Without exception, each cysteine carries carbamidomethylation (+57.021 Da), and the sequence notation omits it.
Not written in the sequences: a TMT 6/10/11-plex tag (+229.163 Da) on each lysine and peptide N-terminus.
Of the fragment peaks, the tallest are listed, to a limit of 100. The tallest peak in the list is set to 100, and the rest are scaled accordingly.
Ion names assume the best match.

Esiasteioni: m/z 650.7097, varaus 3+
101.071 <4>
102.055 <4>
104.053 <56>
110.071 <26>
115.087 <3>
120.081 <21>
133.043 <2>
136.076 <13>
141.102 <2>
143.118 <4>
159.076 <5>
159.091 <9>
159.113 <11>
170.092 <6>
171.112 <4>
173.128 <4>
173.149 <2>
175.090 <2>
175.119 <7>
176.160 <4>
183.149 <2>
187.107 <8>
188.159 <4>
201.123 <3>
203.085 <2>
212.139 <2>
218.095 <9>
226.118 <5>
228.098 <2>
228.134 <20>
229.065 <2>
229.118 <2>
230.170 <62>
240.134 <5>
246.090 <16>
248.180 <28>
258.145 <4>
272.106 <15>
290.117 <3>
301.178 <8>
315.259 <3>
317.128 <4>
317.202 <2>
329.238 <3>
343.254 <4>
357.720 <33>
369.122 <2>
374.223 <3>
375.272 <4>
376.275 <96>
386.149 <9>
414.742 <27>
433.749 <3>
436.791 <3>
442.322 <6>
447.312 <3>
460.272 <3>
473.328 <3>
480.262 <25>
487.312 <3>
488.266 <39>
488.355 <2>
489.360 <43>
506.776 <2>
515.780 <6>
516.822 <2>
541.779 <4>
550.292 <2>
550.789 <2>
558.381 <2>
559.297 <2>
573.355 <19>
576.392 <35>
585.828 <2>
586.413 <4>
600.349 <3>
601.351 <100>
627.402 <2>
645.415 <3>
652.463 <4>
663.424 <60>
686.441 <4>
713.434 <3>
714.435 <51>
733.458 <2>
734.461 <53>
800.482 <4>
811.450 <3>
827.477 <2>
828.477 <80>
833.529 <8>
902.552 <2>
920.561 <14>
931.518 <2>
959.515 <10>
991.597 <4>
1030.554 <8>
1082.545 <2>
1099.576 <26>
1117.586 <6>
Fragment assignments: 376.275 y1 | 489.360 y2 | 576.392 y3 | 663.424 y4 | 734.461 y5 | 833.529 y6 | 920.561 y7 | 991.597 y8 | 317.202 b1 | 374.223 b2 | 488.266 b3 | 601.351 b4 | 714.435 b5 | 828.477 b6 | 959.515 b7 | 1030.554 b8 | 1117.586 b9 | 558.381 y3-H2O | 645.415 y4-H2O | 902.552 y7-H2O | 811.450 b6-NH3 | 1099.576 b9-H2O | 460.272 a3 | 573.355 a4 | 686.441 a5 | 800.482 a6 | 931.518 a7 | 143.118 internal VA-CO | 159.076 internal AS | 159.113 internal SV-CO | 171.112 internal VA | 173.128 internal SI-CO | 175.090 internal MA-CO | 187.107 internal SV | 201.123 internal SI | 203.085 internal MA | 218.095 internal NM-CO | 228.134 internal NI | 240.134 internal ASV-H2O | 246.090 internal NM | 258.145 internal ASV | 272.106 internal MAS-H2O | 290.117 internal MAS | 317.128 internal NMA | 104.053 imm(M) | 230.170 whole tag
Likeliest peptide: SGNIINMASVASSIK
Certainty: firm, 99%
Other candidates: none in contention
Formula: C78[13C]8H150N20[15N]2O26S
Monoisotopic mass: 1949.1021 Da
Mass error: +2.6 ppm
Intensity explained: 73%
Cleavages seen: 14 of 14
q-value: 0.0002
Taxon: Oreochromis niloticus
Measured neutral mass: 1949.107 Da

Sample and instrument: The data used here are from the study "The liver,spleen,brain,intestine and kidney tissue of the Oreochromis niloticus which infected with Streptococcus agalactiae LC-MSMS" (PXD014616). Origin (species): Oreochromis niloticus niloticus. Sample conditions: fraction: 10. Digestion protease: trypsin. Peptides were fragmented with HCD and the spectra were recorded on Q Exactive.